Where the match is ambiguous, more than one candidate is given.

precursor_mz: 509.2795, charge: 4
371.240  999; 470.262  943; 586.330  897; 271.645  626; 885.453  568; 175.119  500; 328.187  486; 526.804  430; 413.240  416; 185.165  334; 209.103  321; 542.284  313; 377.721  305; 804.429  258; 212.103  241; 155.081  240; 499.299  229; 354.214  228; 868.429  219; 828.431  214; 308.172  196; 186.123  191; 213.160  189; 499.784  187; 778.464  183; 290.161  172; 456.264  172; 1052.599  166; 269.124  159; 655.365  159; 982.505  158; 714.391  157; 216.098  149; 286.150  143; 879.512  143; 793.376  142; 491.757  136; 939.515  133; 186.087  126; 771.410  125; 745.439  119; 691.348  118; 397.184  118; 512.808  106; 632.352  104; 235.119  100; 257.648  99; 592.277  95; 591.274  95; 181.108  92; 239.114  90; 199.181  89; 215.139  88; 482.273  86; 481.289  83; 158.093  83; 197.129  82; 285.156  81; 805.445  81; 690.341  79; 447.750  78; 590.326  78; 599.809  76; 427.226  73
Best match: HAVPHLVANLPGGGQSQPVR (confidence 0.99)
Cleavages seen: 16 of 19; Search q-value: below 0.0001; Order not shown by the fragments: H1-A2, P4-H5, P18-V19
Marked peaks:
371.240  999 [y3]; 470.262  943 [b9++]; 586.330  897 [y5]; 271.645  626 [b5++]; 885.453  568 [y9]; 175.119  500 [y1]; 328.187  486 [b6++]; 526.804  430 [b10++]; 413.240  416 [b8++]; 185.165  334 [int LV-CO]; 209.103  321 [b2]; 542.284  313 [b5]; 377.721  305 [b7++]; 804.429  258 [?]; 212.103  241 [int PGG]; 155.081  240 [int PG]; 499.299  229 [y4]; 354.214  228 [y3-NH3]; 868.429  219 [y9-NH3]; 828.431  214 [y8]; 308.172  196 [b3]; 186.123  191 [y3++]; 213.160  189 [int LV]; 499.784  187 [?]; 778.464  183 [?]; 290.161  172 [b3-H2O]; 456.264  172 [?]; 1052.599  166 [b10]; 269.124  159 [int PGGG]; 655.365  159 [b6]; 982.505  158 [y10]; 714.391  157 [y6]; 216.098  149 [int QS]; 286.150  143 [?]; 879.512  143 [?]; 793.376  142 [?]; 491.757  136 [y10++]; 939.515  133 [b9]; 186.087  126 [int AN]; 771.410  125 [y7]; 745.439  119 [?]; 691.348  118 [?]; 397.184  118 [int PGGGQ]; 512.808  106 [?]; 632.352  104 [b13++]; 235.119  100 [int PH]; 257.648  99 [?]; 592.277  95 [?]; 591.274  95 [?]; 181.108  92 [a2]; 239.114  90 [?]; 199.181  89 [?]; 215.139  88 [?]; 482.273  86 [y4-NH3]; 481.289  83 [y4-H2O]; 158.093  83 [y1-NH3]; 197.129  82 [int VP]; 285.156  81 [y5-NH3++]; 805.445  81 [?]; 690.341  79 [?]; 447.750  78 [?]; 590.326  78 [?]; 599.809  76 [?]; 427.226  73 [?]

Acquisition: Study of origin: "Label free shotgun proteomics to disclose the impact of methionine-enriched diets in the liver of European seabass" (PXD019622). The sample derives from Dicentrarchus labrax. Recorded for this sample: material: liver; time: 85 days of feeding. Digestion enzyme: trypsin. Mass spectrometer used: Q Exactive.